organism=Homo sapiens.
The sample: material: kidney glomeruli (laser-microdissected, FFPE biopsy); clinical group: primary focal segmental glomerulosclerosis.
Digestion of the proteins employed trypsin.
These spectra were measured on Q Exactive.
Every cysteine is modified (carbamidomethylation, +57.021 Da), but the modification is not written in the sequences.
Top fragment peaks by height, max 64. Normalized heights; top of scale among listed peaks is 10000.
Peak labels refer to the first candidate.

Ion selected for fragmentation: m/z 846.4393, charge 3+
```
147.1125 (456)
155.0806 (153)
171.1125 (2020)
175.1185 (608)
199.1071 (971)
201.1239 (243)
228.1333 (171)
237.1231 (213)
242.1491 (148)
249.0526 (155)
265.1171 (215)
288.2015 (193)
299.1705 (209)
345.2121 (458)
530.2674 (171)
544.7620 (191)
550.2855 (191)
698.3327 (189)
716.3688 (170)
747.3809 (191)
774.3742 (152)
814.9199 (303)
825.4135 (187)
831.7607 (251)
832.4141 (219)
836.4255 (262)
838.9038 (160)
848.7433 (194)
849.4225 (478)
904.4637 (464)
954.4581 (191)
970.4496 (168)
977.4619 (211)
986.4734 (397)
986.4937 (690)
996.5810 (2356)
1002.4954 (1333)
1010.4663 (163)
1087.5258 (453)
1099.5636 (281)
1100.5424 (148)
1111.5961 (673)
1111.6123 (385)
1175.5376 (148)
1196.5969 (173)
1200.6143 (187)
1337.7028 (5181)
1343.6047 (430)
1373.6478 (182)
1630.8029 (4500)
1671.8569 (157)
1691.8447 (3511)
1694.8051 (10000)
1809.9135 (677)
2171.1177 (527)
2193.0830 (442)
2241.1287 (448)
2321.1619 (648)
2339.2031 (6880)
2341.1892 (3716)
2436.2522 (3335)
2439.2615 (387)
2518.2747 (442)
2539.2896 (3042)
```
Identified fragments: 147.1125 y1, 345.2121 y3, 996.5810 y9, 1111.6123 y10, 1337.7028 y12, 904.4637 y16²⁺, 2171.1177 y19, 2339.2031 y21, 2436.2522 y22, 199.1071 b2, 1087.5258 b10, 1200.6143 b11, 849.4225 b16²⁺, 2193.0830 b20, 2321.1619 y21-H2O, 171.1125 a2, 201.1239 int(SL)
Top candidate: TPPASLYHGYLPEN[+0.9840]GVLRPEPTK
Probability correct: 0.98
Calculated monoisotopic mass: 2536.2962 Da
Precursor error: -0.0 ppm
Cleavages seen: 11 of 22
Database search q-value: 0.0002
Protein match: Synaptopodin (SYNPO, Q8N3V7)
Location: 783-805
Taxon: Homo sapiens
Stretches of unproven order: P3-A4, S5-Y7, H8-Y10, P12-E13, G15-V16, L17-E20, P21-T22